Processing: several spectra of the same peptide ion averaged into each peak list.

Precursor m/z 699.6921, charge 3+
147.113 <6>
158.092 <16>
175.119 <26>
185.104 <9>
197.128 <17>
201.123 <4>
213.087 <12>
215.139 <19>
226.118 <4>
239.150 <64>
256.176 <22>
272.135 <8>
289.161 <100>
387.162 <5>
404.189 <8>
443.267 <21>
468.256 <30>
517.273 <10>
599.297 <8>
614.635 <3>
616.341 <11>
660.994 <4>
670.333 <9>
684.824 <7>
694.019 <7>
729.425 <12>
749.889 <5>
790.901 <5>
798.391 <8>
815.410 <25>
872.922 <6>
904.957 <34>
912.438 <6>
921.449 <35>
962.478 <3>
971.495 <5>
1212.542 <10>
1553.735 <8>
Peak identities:
y1	175.12
y3	289.16
y4	404.19
y5	517.27
y6	616.34
y7	729.43
y8²⁺	443.27
y14²⁺	749.89
y15²⁺	815.41
y16²⁺	872.92
y17²⁺	921.45
y17³⁺	614.64
b2	256.18
b4	468.26
b5	599.30
b6	670.33
b7	798.39
b8	912.44
b11	1212.54
b12²⁺	684.82
b14²⁺	790.90
b16²⁺	904.96
y1-NH3	158.09
y3-NH3	272.14
y4-NH3	387.16
b2-NH3	239.15
b4-NH3²⁺	226.12
prec-NH3³⁺	694.02
internal PD	213.09
What it could be:
- VRPDMAQNNADRLVIDGGR 0.99
PTMs: none; Formula: C85H145N31O29S; Calculated mass: 2096.0545 Da; Source protein: Antigen 43 (flu, P39180); Protein positions: 615-633; Protein's organism: Escherichia coli; Order not shown by the fragments: V1-R2, N9-D11

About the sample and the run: Species: Escherichia coli. These are HCD spectra.